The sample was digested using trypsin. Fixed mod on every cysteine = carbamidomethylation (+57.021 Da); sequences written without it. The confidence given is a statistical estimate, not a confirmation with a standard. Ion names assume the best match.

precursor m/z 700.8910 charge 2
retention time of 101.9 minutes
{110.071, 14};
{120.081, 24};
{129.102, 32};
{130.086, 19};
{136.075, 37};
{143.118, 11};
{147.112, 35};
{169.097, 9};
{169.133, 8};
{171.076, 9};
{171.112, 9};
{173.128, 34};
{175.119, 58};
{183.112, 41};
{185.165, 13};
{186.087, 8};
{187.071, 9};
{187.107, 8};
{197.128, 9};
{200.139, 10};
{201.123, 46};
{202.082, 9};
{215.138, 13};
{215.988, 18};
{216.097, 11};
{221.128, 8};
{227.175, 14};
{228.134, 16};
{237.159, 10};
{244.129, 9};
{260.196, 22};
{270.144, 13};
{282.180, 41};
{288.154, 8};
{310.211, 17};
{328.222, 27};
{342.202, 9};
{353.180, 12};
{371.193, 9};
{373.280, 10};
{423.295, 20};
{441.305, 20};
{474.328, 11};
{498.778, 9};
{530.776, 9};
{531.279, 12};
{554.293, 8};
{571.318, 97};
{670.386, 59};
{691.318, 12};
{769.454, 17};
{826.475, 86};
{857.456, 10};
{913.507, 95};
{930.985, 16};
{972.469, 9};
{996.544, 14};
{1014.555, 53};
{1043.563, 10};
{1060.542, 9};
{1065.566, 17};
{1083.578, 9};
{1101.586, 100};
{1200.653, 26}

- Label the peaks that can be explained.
  169.097 = internal PA; 169.133 = internal VP-CO; 173.128 = a2+; 175.119 = y1+; 183.112 = b2-H2O+; 187.107 = internal VS; 197.128 = internal VP; 201.123 = b2+; 244.129 = internal SGV; 270.144 = internal TVS-H2O; 282.180 = b3-H2O+; 288.154 = internal TVS; 498.778 = y10-H2O++; 554.293 = y5-NH3+; 571.318 = y5+; 670.386 = y6+; 769.454 = y7+; 826.475 = y8+; 913.507 = y9+; 996.544 = y10-H2O+; 1014.555 = y10+; 1083.578 = y11-H2O+; 1101.586 = y11+; 1200.653 = y12+

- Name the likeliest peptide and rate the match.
  1) VTVSTSGVVPALDR - confident

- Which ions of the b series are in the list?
  b2.